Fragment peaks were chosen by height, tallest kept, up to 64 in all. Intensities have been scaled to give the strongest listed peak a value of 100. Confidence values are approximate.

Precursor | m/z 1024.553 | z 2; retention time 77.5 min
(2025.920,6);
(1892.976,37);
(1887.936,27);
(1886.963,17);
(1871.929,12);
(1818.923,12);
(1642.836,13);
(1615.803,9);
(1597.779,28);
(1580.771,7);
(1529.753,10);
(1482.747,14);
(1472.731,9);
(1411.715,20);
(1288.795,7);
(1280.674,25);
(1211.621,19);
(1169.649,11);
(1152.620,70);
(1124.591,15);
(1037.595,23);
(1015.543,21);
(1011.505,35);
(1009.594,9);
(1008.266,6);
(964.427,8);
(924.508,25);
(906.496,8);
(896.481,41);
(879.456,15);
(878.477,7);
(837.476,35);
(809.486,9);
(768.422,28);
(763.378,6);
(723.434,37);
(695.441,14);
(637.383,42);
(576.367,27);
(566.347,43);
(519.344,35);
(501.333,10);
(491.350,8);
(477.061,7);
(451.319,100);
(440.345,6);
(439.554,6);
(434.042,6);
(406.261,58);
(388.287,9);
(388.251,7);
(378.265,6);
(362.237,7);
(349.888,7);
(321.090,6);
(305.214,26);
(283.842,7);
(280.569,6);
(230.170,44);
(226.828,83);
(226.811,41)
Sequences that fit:
  [TMTpro]-TLGFNSLDQMADK[TMTpro] - near certain, 99%
Modifications: a TMTpro tag on the N-terminus and a TMTpro tag on K13
Explained intensity: 69%
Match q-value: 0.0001
Source protein: Glycine dehydrogenase (decarboxylating) (gcvP, Q6MPZ6)
Protein positions: 30-42
Protein's organism: Bdellovibrio bacteriovorus
Order taken from the database: none
What each peak is: cleaved tag 305.214, a1 378.265, b1 406.261, y1 451.319, a2 491.350, b2-H2O 501.333, b2 519.344, y2 566.347, b3 576.367, y3 637.383, a4 695.441, b4 723.434, y4 768.422, a5 809.486, b5 837.476, y5-H2O 878.477, y5-NH3 879.456, y5 896.481, b6-H2O 906.496, b6 924.508, a7 1009.594, y6 1011.505, p-H2O++ 1015.543, b7 1037.595, y7 1124.591, b8 1152.620, y8 1211.621, b9 1280.674, b10 1411.715, y10 1472.731, b11 1482.747, y11 1529.753, b12 1597.779, y12 1642.836

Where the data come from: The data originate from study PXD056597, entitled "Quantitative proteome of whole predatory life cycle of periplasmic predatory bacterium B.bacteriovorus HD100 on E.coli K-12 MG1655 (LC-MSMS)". The sample was taken from Bdellovibrio bacteriovorus HD100. Digestion: trypsin. For these measurements the instrument was Orbitrap Fusion Lumos.